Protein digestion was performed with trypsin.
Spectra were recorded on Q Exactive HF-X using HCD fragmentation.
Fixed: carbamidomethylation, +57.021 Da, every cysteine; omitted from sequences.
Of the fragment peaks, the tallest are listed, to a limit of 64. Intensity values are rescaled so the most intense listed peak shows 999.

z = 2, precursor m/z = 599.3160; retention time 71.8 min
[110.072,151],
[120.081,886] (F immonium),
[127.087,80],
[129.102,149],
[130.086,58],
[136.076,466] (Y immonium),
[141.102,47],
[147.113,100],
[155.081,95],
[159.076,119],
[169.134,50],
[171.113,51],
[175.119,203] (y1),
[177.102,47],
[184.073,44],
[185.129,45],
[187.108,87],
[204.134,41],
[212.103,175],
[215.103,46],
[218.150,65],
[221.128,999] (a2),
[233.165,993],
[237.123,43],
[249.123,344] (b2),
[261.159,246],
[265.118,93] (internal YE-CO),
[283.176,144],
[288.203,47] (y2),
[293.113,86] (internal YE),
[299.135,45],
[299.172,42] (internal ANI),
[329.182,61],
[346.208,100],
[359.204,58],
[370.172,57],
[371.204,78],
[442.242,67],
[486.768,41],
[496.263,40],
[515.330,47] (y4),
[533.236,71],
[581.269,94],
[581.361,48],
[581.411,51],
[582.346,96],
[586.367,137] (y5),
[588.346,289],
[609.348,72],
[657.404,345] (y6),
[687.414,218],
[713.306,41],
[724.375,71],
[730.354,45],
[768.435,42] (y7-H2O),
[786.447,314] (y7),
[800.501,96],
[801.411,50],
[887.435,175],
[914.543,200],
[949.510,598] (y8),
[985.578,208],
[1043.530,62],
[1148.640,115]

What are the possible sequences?
* TFYEAANIIR (confidence 99%)

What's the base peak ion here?
m/z 221.128 is a2: the first 2 residues (TF), charge 1+, minus CO.

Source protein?
Isoform y (A0A0F7SQY1), residues 514 to 523.

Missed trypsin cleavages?
No, none.

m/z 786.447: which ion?
The peak at m/z 786.447 is y7: the last 7 residues (EAANIIR), charge 1+.